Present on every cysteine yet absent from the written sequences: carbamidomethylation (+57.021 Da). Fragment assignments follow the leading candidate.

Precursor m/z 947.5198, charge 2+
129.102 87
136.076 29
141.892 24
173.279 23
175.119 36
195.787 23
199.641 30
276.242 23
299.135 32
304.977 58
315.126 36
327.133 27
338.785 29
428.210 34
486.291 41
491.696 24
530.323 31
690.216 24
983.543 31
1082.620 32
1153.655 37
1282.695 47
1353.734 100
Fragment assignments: y9+ 983.543; y10+ +V 1082.620; y11+ +A 1153.655; y12+ +E 1282.695; y13+ +A 1353.734; b4+ 428.210; y1-H2O+ 129.102; GQE internal 315.126
Leading candidate: IGQEIAEAVTATNPRPVK
Probability: 90%
PTMs: none
Chemical formula: C82H140N24O27
Theoretical neutral mass: 1893.0320 Da
Precursor error: -3.7 ppm
Intensity explained: 47%
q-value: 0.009
From protein: DNA polymerase zeta catalytic subunit (Rev3l, Q61493)
Residues: 2792-2809
Measured neutral mass: 1893.025 Da
Residues whose order the peaks leave open: I1-E4, T10-K18

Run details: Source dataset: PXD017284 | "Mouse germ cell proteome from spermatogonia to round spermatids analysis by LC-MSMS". Source species: Mus musculus. Recorded for this sample: material: male germ cells; fraction: fraction 4. Proteolysis was carried out with trypsin. Instrument: Q Exactive HF (fragmentation by HCD).